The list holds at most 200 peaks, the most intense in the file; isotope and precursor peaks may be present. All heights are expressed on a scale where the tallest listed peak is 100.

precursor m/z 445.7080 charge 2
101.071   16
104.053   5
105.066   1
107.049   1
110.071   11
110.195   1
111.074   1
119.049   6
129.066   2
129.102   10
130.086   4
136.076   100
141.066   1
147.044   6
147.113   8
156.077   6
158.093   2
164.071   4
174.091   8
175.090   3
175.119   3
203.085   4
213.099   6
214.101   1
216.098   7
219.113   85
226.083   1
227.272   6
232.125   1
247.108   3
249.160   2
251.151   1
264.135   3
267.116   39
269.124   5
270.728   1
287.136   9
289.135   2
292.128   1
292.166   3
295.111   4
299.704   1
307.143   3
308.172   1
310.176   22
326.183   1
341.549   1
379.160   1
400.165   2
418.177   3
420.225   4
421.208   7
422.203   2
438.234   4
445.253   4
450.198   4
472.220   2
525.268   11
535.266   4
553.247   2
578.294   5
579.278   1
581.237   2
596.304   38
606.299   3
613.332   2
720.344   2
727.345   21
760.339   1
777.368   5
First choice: YMASQYK (confidence 99%)
Modified residues: none
Mass error: +1.2 ppm
Explained intensity: 64%
Bonds covered: 6 of 6
Precursor neutral mass: 889.401 Da
Cleavage: one end was not made by the enzyme
Matched peaks: [(147.11, "y1"), (310.18, "y2"), (438.23, "y3"), (525.27, "y4"), (596.30, "y5"), (727.35, "y6"), (295.11, "b2"), (581.24, "b5"), (129.10, "y1-H2O"), (130.09, "y1-NH3"), (292.17, "y2-H2O"), (420.23, "y3-H2O"), (421.21, "y3-NH3"), (578.29, "y5-H2O"), (579.28, "y5-NH3"), (267.12, "a2"), (553.25, "a5"), (175.09, "internal-MA-CO"), (203.09, "internal-MA"), (216.10, "internal-SQ"), (264.14, "internal-QY-CO"), (269.12, "internal-ASQ-H2O"), (287.14, "internal-ASQ"), (292.13, "internal-QY"), (379.16, "internal-SQY"), (418.18, "internal-MASQ"), (450.20, "internal-ASQY"), (101.07, "imm Q"), (104.05, "imm M"), (136.08, "imm Y")]

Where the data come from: Proteins were subjected to digestion with trypsin. The peptide ions were fragmented by HCD.